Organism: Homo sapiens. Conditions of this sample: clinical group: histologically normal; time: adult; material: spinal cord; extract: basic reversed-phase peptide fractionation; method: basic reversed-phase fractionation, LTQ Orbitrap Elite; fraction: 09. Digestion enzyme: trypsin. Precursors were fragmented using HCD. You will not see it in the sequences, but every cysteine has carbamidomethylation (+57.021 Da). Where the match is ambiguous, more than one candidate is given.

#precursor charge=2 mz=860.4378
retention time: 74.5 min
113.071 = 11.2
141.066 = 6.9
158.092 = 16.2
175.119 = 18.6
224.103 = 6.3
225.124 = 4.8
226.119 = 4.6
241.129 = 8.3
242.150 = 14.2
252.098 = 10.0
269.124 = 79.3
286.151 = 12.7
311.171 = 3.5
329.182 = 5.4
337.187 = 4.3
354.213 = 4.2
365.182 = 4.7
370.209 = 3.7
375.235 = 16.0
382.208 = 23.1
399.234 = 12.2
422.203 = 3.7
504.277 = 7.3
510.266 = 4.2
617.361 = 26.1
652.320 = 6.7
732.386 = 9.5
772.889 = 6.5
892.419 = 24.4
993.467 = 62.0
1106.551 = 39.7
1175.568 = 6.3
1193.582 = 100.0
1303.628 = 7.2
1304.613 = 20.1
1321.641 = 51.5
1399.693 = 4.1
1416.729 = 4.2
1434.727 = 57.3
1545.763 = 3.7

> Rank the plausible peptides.
R[Deamidated]QLQSLTCDLESLR, probability 0.99

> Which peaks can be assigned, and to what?
158.092 y1-NH3, 175.119 y1, 242.150 int(QL), 269.124 b2-NH3, 286.151 b2, 311.171 int(LQS-H2O), 329.182 int(LQS), 370.209 int(QLQ), 375.235 y3, 382.208 b3-NH3, 399.234 b3, 504.277 y4, 510.266 b4-NH3, 617.361 y5, 652.320 y11-H2O^2, 732.386 y6, 772.889 y13-H2O^2, 892.419 y7, 993.467 y8, 1106.551 y9, 1175.568 y10-H2O, 1193.582 y10, 1303.628 y11-H2O, 1304.613 y11-NH3, 1321.641 y11, 1434.727 y12, 1545.763 b13

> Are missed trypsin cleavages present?
The peptide contains none.

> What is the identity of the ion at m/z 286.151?
At m/z 286.151 the ion is b2, which denotes the first 2 residues (RQ), charge 1+.